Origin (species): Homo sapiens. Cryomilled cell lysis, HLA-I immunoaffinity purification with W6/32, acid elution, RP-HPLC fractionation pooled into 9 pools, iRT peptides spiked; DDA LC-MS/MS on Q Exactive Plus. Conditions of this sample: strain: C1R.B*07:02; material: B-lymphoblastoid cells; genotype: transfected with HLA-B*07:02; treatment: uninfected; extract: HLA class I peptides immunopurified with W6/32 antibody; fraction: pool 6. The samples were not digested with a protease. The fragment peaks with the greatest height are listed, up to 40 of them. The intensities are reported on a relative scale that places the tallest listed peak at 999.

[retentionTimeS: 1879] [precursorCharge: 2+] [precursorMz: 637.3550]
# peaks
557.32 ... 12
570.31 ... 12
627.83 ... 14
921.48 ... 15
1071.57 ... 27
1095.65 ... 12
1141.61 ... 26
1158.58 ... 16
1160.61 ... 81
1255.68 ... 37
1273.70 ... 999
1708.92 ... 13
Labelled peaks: 921.48 y8+; 1071.57 b9+; 1273.70 p+
Rank 1: VPRTAENFRAL [60%] or other [40%]